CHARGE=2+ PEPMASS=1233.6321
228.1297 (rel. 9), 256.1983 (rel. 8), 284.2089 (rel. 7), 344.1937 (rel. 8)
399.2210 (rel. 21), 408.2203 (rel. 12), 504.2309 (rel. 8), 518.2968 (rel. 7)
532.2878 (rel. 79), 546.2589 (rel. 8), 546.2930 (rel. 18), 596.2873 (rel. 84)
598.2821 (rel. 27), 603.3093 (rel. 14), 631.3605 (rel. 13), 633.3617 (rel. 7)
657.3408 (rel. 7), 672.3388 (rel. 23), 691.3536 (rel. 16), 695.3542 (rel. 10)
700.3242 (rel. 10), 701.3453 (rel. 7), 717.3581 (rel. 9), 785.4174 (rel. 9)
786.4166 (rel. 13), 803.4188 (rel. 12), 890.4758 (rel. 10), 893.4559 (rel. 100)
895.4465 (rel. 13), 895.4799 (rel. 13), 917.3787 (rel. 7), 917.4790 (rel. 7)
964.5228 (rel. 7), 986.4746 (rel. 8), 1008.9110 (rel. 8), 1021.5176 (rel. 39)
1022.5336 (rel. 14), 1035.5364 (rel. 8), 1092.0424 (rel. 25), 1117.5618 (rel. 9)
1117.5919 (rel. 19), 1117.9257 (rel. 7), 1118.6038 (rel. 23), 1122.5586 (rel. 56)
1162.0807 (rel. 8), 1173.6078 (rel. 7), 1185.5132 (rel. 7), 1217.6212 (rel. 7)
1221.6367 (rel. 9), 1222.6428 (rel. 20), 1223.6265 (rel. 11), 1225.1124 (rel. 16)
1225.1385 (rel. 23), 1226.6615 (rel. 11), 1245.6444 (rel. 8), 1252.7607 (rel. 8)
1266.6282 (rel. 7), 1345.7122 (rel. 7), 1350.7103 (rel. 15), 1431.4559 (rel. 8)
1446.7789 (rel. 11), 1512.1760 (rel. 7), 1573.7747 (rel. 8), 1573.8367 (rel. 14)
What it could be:
* [Carbamidomethyl]-LLDFGSLSNLQVTQPTVGMNFK [70%]
* something unlisted [30%]
Observed mass: 2465.250 Da
Fragment assignments: 408.2203 y3 | 596.2873 y5 | 695.3542 y6 | 893.4559 y8 | 1021.5176 y9 | 1122.5586 y10 | 1221.6367 y11 | 1092.0424 y20^2 | 399.2210 b3 | 546.2930 b4 | 603.3093 b5 | 803.4188 b7 | 890.4758 b8 | 1117.5919 b10 | 1245.6444 b11 | 1573.8367 b14 | 672.3388 b6-H2O | 785.4174 b7-H2O | 986.4746 b9-H2O | 256.1983 a2 | 518.2968 a4 | 1225.1124 precursor-NH3^2 | 1118.6038 b10 M+1

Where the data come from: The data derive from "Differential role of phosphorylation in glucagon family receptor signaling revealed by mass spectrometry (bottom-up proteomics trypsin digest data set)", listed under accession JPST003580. The biological source of the sample is Homo sapiens. Enzymatic digestion was performed using trypsin.